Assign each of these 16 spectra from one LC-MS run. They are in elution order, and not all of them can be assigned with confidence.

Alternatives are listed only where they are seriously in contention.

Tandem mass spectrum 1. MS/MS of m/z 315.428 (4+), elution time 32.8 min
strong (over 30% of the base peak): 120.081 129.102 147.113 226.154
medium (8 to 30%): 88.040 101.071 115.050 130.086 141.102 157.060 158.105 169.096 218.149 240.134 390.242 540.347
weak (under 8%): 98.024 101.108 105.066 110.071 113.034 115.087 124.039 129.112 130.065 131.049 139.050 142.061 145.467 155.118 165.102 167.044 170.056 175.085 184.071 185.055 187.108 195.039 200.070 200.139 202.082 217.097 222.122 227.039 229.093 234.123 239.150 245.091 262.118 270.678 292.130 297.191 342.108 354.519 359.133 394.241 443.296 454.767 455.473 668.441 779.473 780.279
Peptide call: SNNFQKPKPAK
Certainty: near certain, 99%
Modified residues: none; Molecular formula: C56H91N17O16; Monoisotopic mass: 1257.6830 Da; Matched intensity: 75%; Backbone bonds with an ion: 7 of 10; Measured neutral mass: 1257.683 Da
What each peak is:
- 147.113: y_1
- 218.149: y_2
- 158.105: y_3^2
- 443.296: y_4
- 540.347: y_5
- 270.678: y_5^2
- 668.441: y_6
- 202.082: b_2
- 129.102: y_1-H2O
- 130.086: y_1-NH3
- 200.139: y_2-H2O
- 297.191: y_3-H2O
- 779.473: y_7-NH3
- 390.242: y_7-NH3^2
- 184.071: b_2-H2O
- 185.055: b_2-NH3
- 141.102: int(PA-CO)
- 169.096: int(PA)
- 226.154: int(KP)
- 229.093: int(NN)
- 234.123: int(NF-CO)
- 262.118: int(NF)
- 394.241: int(PKPA)
- 101.071: imm. Q
- 101.108: imm. K
- 120.081: imm. F

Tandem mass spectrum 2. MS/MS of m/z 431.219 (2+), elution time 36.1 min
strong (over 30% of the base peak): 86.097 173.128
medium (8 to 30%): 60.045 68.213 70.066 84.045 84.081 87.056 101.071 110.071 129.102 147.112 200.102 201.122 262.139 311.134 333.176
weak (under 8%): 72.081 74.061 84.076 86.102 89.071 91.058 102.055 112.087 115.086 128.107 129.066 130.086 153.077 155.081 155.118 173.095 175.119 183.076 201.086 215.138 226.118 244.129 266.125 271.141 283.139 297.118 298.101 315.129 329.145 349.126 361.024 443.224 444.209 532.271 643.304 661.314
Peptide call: SLEAQADK
Certainty: near certain, 99%
Modified residues: none; Molecular formula: C35H60N10O15; Monoisotopic mass: 860.4240 Da; Matched intensity: 77%; Backbone bonds with an ion: 5 of 7; Protein match: Tropomyosin beta chain (Tpm2, P58774); Position in protein: 206-213; Species: Mus musculus; Measured neutral mass: 860.423 Da
What each peak is:
- 147.112: y_1
- 262.139: y_2
- 333.176: y_3
- 532.271: y_5
- 661.314: y_6
- 201.122: b_2
- 129.102: y_1-H2O
- 130.086: y_1-NH3
- 244.129: y_2-H2O
- 443.224: y_4-H2O
- 444.209: y_4-NH3
- 643.304: y_6-H2O
- 60.045: a_1
- 173.128: a_2
- 183.076: int(EA-H2O)
- 200.102: int(AQ)
- 201.086: int(EA)
- 271.141: int(AQA)
- 311.134: int(EAQ-H2O)
- 315.129: int(QAD)
- 329.145: int(EAQ)
- 84.045: imm. E-H2O
- 84.081: imm. K-NH3
- 86.097: imm. L/I
- 101.071: imm. Q
- 102.055: imm. E

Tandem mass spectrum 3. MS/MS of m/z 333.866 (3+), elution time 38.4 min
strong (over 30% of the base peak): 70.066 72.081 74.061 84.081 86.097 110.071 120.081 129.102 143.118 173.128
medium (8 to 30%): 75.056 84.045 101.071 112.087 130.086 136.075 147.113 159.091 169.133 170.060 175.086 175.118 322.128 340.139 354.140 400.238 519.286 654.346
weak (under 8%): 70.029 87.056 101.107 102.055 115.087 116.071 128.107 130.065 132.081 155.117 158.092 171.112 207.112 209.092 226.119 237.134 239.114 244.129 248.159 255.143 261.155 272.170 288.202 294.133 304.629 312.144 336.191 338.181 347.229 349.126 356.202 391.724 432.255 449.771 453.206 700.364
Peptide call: TVKGWRPR
Certainty: near certain, 99%
Modified residues: none; Molecular formula: C45H74N16O10; Monoisotopic mass: 998.5774 Da; Matched intensity: 44%; Backbone bonds with an ion: 5 of 7; Protein match: U1 small nuclear ribonucleoprotein 70 kDa (Snrnp70, Q62376); Position in protein: 183-190; Species: Mus musculus; Measured neutral mass: 998.576 Da
What each peak is:
- 175.118: y_1
- 272.170: y_2
- 336.191: y_5^2
- 400.238: y_6^2
- 449.771: y_7^2
- 158.092: y_1-NH3
- 255.143: y_2-NH3
- 654.346: y_5-NH3
- 391.724: y_6-NH3^2
- 356.202: b_6-NH3^2
- 74.061: a_1
- 173.128: a_2
- 70.066: imm. P
- 72.081: imm. V
- 84.081: imm. K-NH3
- 101.107: imm. K
- 112.087: imm. R-NH3
- 159.091: imm. W

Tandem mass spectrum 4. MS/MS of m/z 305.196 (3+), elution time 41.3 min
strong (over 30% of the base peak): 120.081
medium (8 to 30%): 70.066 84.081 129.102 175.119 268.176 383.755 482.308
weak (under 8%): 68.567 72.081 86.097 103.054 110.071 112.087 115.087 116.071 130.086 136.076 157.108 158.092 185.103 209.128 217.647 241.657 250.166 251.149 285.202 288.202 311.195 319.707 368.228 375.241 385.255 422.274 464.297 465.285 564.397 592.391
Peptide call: FKRPPLR
Certainty: near certain, 99%
Modified residues: none; Molecular formula: C43H72N14O8; Monoisotopic mass: 912.5658 Da; Matched intensity: 80%; Backbone bonds with an ion: 6 of 6; Measured neutral mass: 912.566 Da
What each peak is:
- 175.119: y_1
- 288.202: y_2
- 385.255: y_3
- 482.308: y_4
- 241.657: y_4^2
- 319.707: y_5^2
- 383.755: y_6^2
- 157.108: y_1-H2O
- 158.092: y_1-NH3
- 368.228: y_3-NH3
- 464.297: y_4-H2O
- 465.285: y_4-NH3
- 311.195: y_5-NH3^2
- 375.241: y_6-NH3^2
- 285.202: int(KR)
- 70.066: imm. P
- 84.081: imm. K-NH3
- 86.097: imm. L/I
- 112.087: imm. R-NH3
- 120.081: imm. F

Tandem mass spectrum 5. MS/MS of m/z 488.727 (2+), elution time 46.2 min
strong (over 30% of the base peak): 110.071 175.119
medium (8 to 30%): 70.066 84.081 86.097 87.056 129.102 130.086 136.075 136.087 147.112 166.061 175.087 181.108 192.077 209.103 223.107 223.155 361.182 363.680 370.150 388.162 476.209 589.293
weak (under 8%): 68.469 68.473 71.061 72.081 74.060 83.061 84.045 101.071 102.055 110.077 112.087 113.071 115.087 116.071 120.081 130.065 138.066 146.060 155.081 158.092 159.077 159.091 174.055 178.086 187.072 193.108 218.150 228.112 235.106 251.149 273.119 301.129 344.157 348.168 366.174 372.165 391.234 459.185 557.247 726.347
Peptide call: SYHIDADR
Certainty: near certain, 99%
Modified residues: none; Molecular formula: C41H61N13O15; Monoisotopic mass: 975.4410 Da; Matched intensity: 57%; Backbone bonds with an ion: 6 of 7; Protein match: AMP deaminase 1 (Ampd1, Q3V1D3); Position in protein: 320-327; Species: Mus musculus; Measured neutral mass: 975.439 Da
What each peak is:
- 175.119: y_1
- 361.182: y_3
- 476.209: y_4
- 589.293: y_5
- 726.347: y_6
- 363.680: y_6^2
- 388.162: b_3
- 344.157: b_6^2
- 158.092: y_1-NH3
- 273.119: y_2-NH3
- 459.185: y_4-NH3
- 370.150: b_3-H2O
- 223.107: a_2
- 159.077: int(DA-CO)
- 187.072: int(DA)
- 223.155: int(HI-CO)
- 251.149: int(HI)
- 301.129: int(YH)
- 366.174: int(HID)
- 86.097: imm. L/I
- 110.071: imm. H
- 112.087: imm. R-NH3
- 136.075: imm. Y

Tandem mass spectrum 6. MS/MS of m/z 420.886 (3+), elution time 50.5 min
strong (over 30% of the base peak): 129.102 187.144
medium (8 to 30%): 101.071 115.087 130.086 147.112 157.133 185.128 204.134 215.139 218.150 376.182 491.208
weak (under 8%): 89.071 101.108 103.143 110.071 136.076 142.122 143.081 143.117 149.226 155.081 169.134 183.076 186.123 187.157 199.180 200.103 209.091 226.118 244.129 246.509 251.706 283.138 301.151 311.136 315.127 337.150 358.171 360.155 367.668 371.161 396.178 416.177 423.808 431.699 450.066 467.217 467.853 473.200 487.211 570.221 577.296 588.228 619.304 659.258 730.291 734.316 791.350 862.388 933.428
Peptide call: TLLAAGDKDGDGK
Certainty: near certain, 99%
Modified residues: none; Molecular formula: C52H89N15O21; Monoisotopic mass: 1259.6357 Da; Matched intensity: 75%; Backbone bonds with an ion: 10 of 12; Protein match: Parvalbumin alpha (Pvalb, P32848); Position in protein: 85-97; Species: Mus musculus; Measured neutral mass: 1259.636 Da
What each peak is:
- 147.112: y_1
- 204.134: y_2
- 376.182: y_4
- 491.208: y_5
- 619.304: y_6
- 367.668: y_7^2
- 791.350: y_8
- 396.178: y_8^2
- 862.388: y_9
- 431.699: y_9^2
- 933.428: y_10
- 467.217: y_10^2
- 215.139: b_2
- 129.102: y_1-H2O
- 130.086: y_1-NH3
- 186.123: y_2-H2O
- 301.151: y_3-H2O
- 358.171: y_4-H2O
- 473.200: y_5-H2O
- 187.144: a_2
- 115.087: int(AA-CO)
- 143.081: int(AA)
- 157.133: int(LA-CO)
- 185.128: int(LA)
- 200.103: int(AAG)
- 244.129: int(DK)
- 315.127: int(AAGD)
- 416.177: int(GDKD)
- 101.108: imm. K

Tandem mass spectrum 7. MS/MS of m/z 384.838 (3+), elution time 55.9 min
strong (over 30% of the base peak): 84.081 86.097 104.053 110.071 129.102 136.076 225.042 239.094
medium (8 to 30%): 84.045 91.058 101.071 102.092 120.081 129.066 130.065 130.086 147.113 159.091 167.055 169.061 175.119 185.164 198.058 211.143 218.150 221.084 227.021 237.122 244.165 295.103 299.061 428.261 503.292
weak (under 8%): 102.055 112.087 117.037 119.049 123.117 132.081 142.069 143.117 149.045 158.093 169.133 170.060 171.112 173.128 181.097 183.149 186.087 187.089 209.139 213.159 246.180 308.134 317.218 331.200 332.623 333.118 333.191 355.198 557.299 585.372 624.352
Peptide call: M[Oxidation]MWSM[Oxidation]HVAK
Certainty: toss-up, 50%
Other candidates: MM[Oxidation]WSM[Oxidation]HVAK (long shot, 30%); M[Oxidation]M[Oxidation]WSMHVAK (long shot, 10%)
The site of the modification is ambiguous.
Protein match: Nebulin (Neb, A0A571BF58); Species: Mus musculus; Measured neutral mass: 1151.492 Da
What each peak is for the leading candidate:
- 147.113: y_1
- 218.150: y_2
- 317.218: y_3
- 129.102: y_1-H2O
- 130.086: y_1-NH3
- 84.081: imm. K-NH3
- 104.053: imm. M
- 110.071: imm. H
- 159.091: imm. W

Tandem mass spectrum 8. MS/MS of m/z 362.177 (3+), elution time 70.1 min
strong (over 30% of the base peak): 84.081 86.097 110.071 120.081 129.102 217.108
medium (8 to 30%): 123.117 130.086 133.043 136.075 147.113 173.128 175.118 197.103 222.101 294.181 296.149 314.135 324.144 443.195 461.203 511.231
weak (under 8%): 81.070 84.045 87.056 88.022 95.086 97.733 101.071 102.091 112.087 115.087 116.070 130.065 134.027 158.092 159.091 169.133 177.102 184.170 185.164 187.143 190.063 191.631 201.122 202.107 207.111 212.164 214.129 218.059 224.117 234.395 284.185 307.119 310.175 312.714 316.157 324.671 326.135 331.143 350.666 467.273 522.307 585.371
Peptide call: HWHLGC[Carbamidomethyl]FK
Certainty: near certain, 99%
Modified residues: carbamidomethylation on C6; Molecular formula: C51H69N15O10S; Monoisotopic mass: 1083.5073 Da; Matched intensity: 66%; Backbone bonds with an ion: 6 of 7; Protein match: Actin-binding LIM protein 2 (Ablim2, Q8BL65); Position in protein: 172-179; Species: Mus musculus; Measured neutral mass: 1083.509 Da
What each peak is:
- 147.113: y_1
- 294.181: y_2
- 511.231: y_4
- 324.144: b_2
- 461.203: b_3
- 316.157: b_5^2
- 129.102: y_1-H2O
- 130.086: y_1-NH3
- 443.195: b_3-H2O
- 222.101: b_3-H2O^2
- 296.149: a_2
- 190.063: int(GC[Carbamidomethyl]-CO)
- 218.059: int(GC[Carbamidomethyl])
- 331.143: int(LGC[Carbamidomethyl])
- 84.081: imm. K-NH3
- 86.097: imm. L/I
- 110.071: imm. H
- 120.081: imm. F
- 133.043: imm. C(cam)
- 159.091: imm. W

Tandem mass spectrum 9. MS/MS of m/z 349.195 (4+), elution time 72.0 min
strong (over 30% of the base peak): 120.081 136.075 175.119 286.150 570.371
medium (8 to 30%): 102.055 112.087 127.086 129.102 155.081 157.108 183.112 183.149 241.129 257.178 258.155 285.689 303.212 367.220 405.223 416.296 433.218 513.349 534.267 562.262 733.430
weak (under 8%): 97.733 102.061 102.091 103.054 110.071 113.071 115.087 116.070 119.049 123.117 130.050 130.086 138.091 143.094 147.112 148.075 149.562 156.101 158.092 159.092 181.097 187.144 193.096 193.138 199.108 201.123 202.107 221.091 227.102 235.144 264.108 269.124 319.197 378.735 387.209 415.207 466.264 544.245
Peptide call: REFEVYGPIKR
Certainty: near certain, 99%
Modified residues: none; Molecular formula: C64H100N18O17; Monoisotopic mass: 1392.7514 Da; Matched intensity: 80%; Backbone bonds with an ion: 9 of 10; Protein match: U1 small nuclear ribonucleoprotein 70 kDa (Snrnp70, Q62376); Position in protein: 121-131; Species: Mus musculus; Measured neutral mass: 1392.751 Da
What each peak is:
- 175.119: y_1
- 303.212: y_2
- 416.296: y_3
- 513.349: y_4
- 257.178: y_4^2
- 570.371: y_5
- 285.689: y_5^2
- 733.430: y_6
- 367.220: y_6^2
- 286.150: b_2
- 433.218: b_3
- 562.262: b_4
- 157.108: y_1-H2O
- 158.092: y_1-NH3
- 269.124: b_2-NH3
- 415.207: b_3-H2O
- 544.245: b_4-H2O
- 258.155: a_2
- 405.223: a_3
- 534.267: a_4
- 127.086: int(GP-CO)
- 155.081: int(GP)
- 193.096: int(YG-CO)
- 221.091: int(YG)
- 102.055: imm. E
- 112.087: imm. R-NH3
- 120.081: imm. F
- 136.075: imm. Y

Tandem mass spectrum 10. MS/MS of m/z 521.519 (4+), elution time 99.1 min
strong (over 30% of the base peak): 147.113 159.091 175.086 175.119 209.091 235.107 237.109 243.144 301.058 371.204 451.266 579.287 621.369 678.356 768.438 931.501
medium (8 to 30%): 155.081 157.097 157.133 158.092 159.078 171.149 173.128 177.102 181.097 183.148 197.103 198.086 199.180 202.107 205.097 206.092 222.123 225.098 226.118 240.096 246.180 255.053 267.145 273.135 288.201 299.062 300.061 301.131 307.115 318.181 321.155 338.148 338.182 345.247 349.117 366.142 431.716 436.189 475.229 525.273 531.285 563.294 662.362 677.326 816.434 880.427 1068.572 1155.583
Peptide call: NKQPGFQQSHYFVALYR
Certainty: near certain, 99%
Modified residues: none; Molecular formula: C97H139N27O25; Monoisotopic mass: 2082.0435 Da; Matched intensity: 36%; Backbone bonds with an ion: 11 of 16; Protein match: SH3 and cysteine-rich domain-containing protein 3 (Stac3, Q8BZ71); Position in protein: 237-253; Species: Mus musculus; Measured neutral mass: 2082.047 Da
What each peak is:
- 175.119: y_1
- 338.182: y_2
- 451.266: y_3
- 621.369: y_5
- 768.438: y_6
- 931.501: y_7
- 1068.572: y_8
- 1155.583: y_9
- 243.144: b_2
- 371.204: b_3
- 525.273: b_5
- 158.092: y_1-NH3
- 321.155: y_2-NH3
- 226.118: b_2-NH3
- 177.102: b_3-H2O^2
- 318.181: int(FVA)

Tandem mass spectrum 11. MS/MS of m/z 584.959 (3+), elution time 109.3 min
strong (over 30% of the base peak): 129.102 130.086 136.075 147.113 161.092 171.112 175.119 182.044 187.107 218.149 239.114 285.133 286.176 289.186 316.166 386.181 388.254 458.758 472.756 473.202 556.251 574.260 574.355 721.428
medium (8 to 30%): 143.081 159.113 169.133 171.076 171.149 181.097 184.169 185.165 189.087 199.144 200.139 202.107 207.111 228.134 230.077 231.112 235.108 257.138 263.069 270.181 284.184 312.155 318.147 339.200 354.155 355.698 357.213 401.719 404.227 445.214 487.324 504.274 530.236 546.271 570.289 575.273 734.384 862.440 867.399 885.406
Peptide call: TSFHTPVDM[Oxidation]FSVVAAK
Certainty: near certain, 99%
Modified residues: oxidation on M9; Molecular formula: C79H121N19O24S; Monoisotopic mass: 1751.8553 Da; Matched intensity: 47%; Backbone bonds with an ion: 10 of 15; Protein match: Nebulin (Neb, A0A571BF58); Position in protein: 1862-1877; Species: Mus musculus; Measured neutral mass: 1751.855 Da
What each peak is:
- 147.113: y_1
- 218.149: y_2
- 289.186: y_3
- 388.254: y_4
- 487.324: y_5
- 574.355: y_6
- 721.428: y_7
- 189.087: b_2
- 574.260: b_5
- 885.406: b_8
- 129.102: y_1-H2O
- 130.086: y_1-NH3
- 200.139: y_2-H2O
- 171.076: b_2-H2O
- 318.147: b_3-H2O
- 556.251: b_5-H2O
- 867.399: b_8-H2O
- 161.092: a_2
- 270.181: int(VVA)
- 286.176: int(SVV)
- 312.155: int(PVD)
- 357.213: int(SVVA)
- 386.181: int(FHT)

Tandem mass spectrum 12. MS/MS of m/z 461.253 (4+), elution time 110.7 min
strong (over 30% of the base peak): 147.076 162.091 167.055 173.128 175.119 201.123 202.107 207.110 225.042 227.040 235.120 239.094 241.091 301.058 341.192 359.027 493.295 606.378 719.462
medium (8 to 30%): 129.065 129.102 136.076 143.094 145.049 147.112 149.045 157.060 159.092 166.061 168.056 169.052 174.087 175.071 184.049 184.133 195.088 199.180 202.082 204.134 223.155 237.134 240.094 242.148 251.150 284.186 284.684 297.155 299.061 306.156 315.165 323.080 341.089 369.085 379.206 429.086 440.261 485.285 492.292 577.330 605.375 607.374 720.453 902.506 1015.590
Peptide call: FSSSIAPHITTFLVHGK
Certainty: very likely, 90%
Modified residues: none; Molecular formula: C86H132N22O23; Monoisotopic mass: 1840.9836 Da; Matched intensity: 13%; Backbone bonds with an ion: 6 of 16; Protein match: Phosphorylase b kinase regulatory subunit (Phkb, A0AAQ4VMQ4); Position in protein: 792-808; Species: Mus musculus; Measured neutral mass: 1840.983 Da
What each peak is:
- 147.112: y_1
- 204.134: y_2
- 341.192: y_3
- 440.261: y_4
- 902.506: y_8
- 1015.590: y_9
- 129.102: y_1-H2O
- 207.110: a_2

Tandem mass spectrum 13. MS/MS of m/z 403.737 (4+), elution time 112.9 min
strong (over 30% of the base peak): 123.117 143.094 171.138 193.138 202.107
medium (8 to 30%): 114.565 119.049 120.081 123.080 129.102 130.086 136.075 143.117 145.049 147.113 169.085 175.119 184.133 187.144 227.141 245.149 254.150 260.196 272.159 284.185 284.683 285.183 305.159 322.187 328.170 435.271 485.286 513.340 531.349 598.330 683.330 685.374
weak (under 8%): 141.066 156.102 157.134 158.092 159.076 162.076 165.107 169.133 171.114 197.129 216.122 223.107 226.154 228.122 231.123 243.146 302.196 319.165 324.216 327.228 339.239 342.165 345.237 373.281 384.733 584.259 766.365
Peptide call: KHGC[Carbamidomethyl]TVLTALGTILK
Certainty: very likely, 90%
Modified residues: carbamidomethylation on C4; Molecular formula: C71H126N20O20S; Monoisotopic mass: 1610.9178 Da; Matched intensity: 13%; Backbone bonds with an ion: 6 of 14; Protein match: Myoglobin (Mb, P04247); Position in protein: 64-78; Species: Mus musculus; Measured neutral mass: 1610.919 Da
What each peak is:
- 147.113: y_1
- 260.196: y_2
- 373.281: y_3
- 187.144: y_3^2
- 531.349: y_5
- 584.259: b_5
- 683.330: b_6
- 342.165: b_6^2
- 129.102: y_1-H2O
- 130.086: y_1-NH3
- 513.340: y_5-H2O

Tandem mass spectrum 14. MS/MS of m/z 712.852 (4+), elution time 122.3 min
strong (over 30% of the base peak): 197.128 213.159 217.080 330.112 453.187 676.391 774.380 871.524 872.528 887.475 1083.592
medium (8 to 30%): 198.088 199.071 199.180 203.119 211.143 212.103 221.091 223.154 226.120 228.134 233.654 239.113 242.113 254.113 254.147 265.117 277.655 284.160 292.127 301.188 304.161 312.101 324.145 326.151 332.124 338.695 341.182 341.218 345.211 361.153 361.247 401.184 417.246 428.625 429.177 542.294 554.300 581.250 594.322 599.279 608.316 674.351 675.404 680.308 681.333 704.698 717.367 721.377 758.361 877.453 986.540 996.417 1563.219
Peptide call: ESMVVQWHEPINNGGSPVIGYHLER
Certainty: very likely, 90%
Modified residues: none; Molecular formula: C126H190N36O38S; Monoisotopic mass: 2847.3762 Da; Matched intensity: 45%; Backbone bonds with an ion: 9 of 24; Protein match: Titin (Ttn, A2ASS6); Position in protein: 25226-25250; Species: Mus musculus; Measured neutral mass: 2847.379 Da
What each peak is:
- 304.161: y_2
- 417.246: y_3
- 554.300: y_4
- 277.655: y_4^2
- 717.367: y_5
- 774.380: y_6
- 887.475: y_7
- 986.540: y_8
- 1083.592: y_9
- 542.294: y_9^2
- 217.080: b_2
- 199.071: b_2-H2O
- 330.112: b_3-H2O
- 429.177: b_4-H2O
- 242.113: int(GSP)
- 284.160: int(SPV)
- 341.182: int(GSPV)
- 453.187: int(WHE)

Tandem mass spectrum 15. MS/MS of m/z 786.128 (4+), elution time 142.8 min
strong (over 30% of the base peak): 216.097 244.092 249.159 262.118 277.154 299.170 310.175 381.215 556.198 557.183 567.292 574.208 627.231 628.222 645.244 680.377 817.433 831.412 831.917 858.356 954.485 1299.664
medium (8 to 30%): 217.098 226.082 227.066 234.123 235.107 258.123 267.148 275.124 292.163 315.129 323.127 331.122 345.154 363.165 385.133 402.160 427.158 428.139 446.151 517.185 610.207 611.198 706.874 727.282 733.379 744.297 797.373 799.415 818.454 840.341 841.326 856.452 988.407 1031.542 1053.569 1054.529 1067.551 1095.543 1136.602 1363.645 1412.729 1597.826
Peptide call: QDSNEAVGGFFSQIGQLYM[Oxidation]VHHLWAYK
Certainty: near certain, 99%
Modified residues: oxidation on M19; Molecular formula: C144H205N37O41S; Monoisotopic mass: 3140.4814 Da; Matched intensity: 85%; Backbone bonds with an ion: 14 of 26; Protein match: Glioblastoma amplified sequence (Nipsnap2, Q7TMG8); Position in protein: 209-235; Species: Mus musculus; Measured neutral mass: 3140.483 Da
What each peak is:
- 310.175: y_2
- 381.215: y_3
- 567.292: y_4
- 680.377: y_5
- 817.433: y_6
- 954.485: y_7
- 1053.569: y_8
- 1363.645: y_10
- 831.412: y_13^2
- 244.092: b_2
- 331.122: b_3
- 574.208: b_5
- 645.244: b_6
- 858.356: b_9
- 292.163: y_2-H2O
- 1136.602: y_9-CH4SO
- 1299.664: y_10-CH4SO
- 1597.826: y_13-CH4SO
- 799.415: y_13-CH4SO^2
- 226.082: b_2-H2O
- 227.066: b_2-NH3
- 427.158: b_4-H2O
- 428.139: b_4-NH3
- 556.198: b_5-H2O
- 557.183: b_5-NH3
- 627.231: b_6-H2O
- 628.222: b_6-NH3
- 727.282: b_7-NH3
- 840.341: b_9-H2O
- 841.326: b_9-NH3
- 988.407: b_10-NH3
- 216.097: a_2
- 217.098: int(FS-H2O)
- 235.107: int(FS)
- 249.159: int(LY-CO)
- 258.123: int(WA)
- 262.118: int(GGF)
- 275.124: int(HH)
- 277.154: int(LY)
- 299.170: int(QIG)
- 315.129: int(NEA)
- 345.154: int(FSQ-H2O)
- 363.165: int(FSQ)
- 402.160: int(SNEA)
- 446.151: int(DSNE)
- 831.917: y_13^2 isotope

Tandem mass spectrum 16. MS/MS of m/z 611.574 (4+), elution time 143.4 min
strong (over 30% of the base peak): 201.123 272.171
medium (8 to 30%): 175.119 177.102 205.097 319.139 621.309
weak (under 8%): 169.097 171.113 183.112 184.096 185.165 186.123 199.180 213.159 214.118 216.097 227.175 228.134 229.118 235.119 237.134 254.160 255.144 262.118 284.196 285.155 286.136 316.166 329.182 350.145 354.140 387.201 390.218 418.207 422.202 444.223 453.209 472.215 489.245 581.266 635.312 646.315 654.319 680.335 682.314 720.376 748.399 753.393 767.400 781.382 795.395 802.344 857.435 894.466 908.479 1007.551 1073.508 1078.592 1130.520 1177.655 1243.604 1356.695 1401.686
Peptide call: DIGFNVAVLLTNLSEHVPHDPR
Certainty: near certain, 99%
Modified residues: none; Molecular formula: C109H171N31O33; Monoisotopic mass: 2442.2656 Da; Matched intensity: 83%; Backbone bonds with an ion: 11 of 21; Protein match: Ryanodine receptor 1 (Ryr1, E9PZQ0); Position in protein: 4141-4162; Species: Mus musculus; Measured neutral mass: 2442.267 Da
What each peak is:
- 175.119: y_1
- 272.171: y_2
- 387.201: y_3
- 621.309: y_5
- 720.376: y_6
- 857.435: y_7
- 1073.508: y_9
- 1401.686: y_12
- 229.118: b_2
- 286.136: b_3
- 646.315: b_6
- 254.160: y_2-H2O
- 255.144: y_2-NH3
- 201.123: a_2
- 171.113: int(IG)
- 177.102: int(GF-CO)
- 185.165: int(VL-CO)
- 186.123: int(NV-CO)
- 199.180: int(LL-CO)
- 205.097: int(GF)
- 213.159: int(VL)
- 214.118: int(NV)
- 216.097: int(TN)
- 227.175: int(LL)
- 228.134: int(NL)
- 235.119: int(PH)
- 237.134: int(HV)
- 262.118: int(FN)
- 284.196: int(AVL)
- 285.155: int(NVA)
- 319.139: int(GFN)
- 329.182: int(LTN)
- 350.145: int(PHD)
- 354.140: int(SEH)
- 418.207: int(GFNV)
- 453.209: int(SEHV)

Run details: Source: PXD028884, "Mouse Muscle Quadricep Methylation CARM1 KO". The analysed material came from Mus musculus. The study asks how loss of the arginine methyltransferase CARM1 in skeletal muscle changes the protein arginine methylome. Quadriceps muscle from mice with a muscle-specific CARM1 knockout and from controls was digested, and methyl peptides were enriched by high pH strong cation exchange and by immunoaffinity purification for monomethyl, asymmetric dimethyl and symmetric dimethyl arginine. Experimental condition: material: quadriceps muscle; genotype: CARM1 muscle knockout; extract: monomethyl arginine immunoaffinity enrichment. Peptides were generated by digestion with trypsin. Setup: Q Exactive HF, HCD.